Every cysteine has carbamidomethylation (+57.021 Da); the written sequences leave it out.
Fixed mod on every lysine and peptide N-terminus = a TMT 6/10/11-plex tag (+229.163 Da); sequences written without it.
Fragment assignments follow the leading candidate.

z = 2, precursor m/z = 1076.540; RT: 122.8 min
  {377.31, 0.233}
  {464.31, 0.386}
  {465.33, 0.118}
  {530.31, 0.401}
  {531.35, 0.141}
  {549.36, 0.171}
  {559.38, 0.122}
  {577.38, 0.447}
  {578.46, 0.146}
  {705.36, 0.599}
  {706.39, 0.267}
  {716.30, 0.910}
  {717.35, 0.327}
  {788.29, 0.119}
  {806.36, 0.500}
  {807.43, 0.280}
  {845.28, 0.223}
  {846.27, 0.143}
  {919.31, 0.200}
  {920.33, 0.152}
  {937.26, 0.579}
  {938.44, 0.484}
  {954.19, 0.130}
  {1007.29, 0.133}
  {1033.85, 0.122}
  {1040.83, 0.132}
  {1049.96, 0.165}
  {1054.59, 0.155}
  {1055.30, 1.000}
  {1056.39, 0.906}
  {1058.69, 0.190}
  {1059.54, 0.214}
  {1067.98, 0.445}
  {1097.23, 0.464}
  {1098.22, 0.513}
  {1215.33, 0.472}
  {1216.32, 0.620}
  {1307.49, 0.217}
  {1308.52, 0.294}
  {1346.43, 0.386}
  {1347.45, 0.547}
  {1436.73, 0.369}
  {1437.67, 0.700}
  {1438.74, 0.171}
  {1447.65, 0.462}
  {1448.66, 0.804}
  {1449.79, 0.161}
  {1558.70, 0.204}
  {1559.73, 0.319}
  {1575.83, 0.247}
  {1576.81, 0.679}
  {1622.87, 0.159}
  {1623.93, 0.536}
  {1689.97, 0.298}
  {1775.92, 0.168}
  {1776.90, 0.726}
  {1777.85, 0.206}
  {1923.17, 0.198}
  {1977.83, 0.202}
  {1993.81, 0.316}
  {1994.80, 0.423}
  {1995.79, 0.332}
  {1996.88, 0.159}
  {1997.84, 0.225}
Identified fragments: 530.31 (y5) | 716.30 (y7) | 845.28 (y8) | 1055.30 (y10) | 1215.33 (y11) | 1346.43 (y12) | 1447.65 (y13) | 1575.83 (y14) | 1775.92 (y16) | 377.31 (b1) | 464.31 (b2) | 577.38 (b3) | 705.36 (b4) | 806.36 (b5) | 937.26 (b6) | 1097.23 (b7) | 1307.49 (b9) | 1436.73 (b10) | 1622.87 (b12) | 1977.83 (b16) | 1558.70 (y14-NH3) | 559.38 (b3-H2O) | 919.31 (b6-H2O) | 549.36 (a3) | 788.29 (b5-H2O or y14++) | 465.33 (b2 13C) | 531.35 (y5 13C) | 578.46 (b3 13C) | 706.39 (b4 13C) | 717.35 (y7 13C) | 807.43 (b5 13C) | 846.27 (y8 13C)
Likeliest peptide: FSIQTMCPIEGEGNIAR
Match probability: 99%
Modified residues: only the fixed ones
Calculated mass: 2151.0656 Da
Cleavages seen: 11 of 16
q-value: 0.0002
Source protein: Aminoacyl tRNA synthase complex-interacting multifunctional protein 2 (AIMP2, Q13155)
Protein positions: 199-215
Taxon: Homo sapiens
Precursor neutral mass: 2151.065 Da

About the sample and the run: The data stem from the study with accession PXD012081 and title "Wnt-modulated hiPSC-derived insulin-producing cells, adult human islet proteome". The sample originates from Homo sapiens. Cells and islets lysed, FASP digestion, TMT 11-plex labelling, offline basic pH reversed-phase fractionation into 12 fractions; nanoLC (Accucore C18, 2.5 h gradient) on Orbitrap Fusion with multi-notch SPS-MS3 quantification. Recorded for this sample: run type: fraction series; material: hiPSC-derived pancreatic endocrine cells and adult pancreatic islets (mixed in TMT pool); extract: basic pH reversed-phase peptide fraction. The digesting enzyme was trypsin. Mass spectrometer: Orbitrap Fusion. Fragmentation method: CID. Fragments were measured at unit resolution, so match them within 0.5 m/z.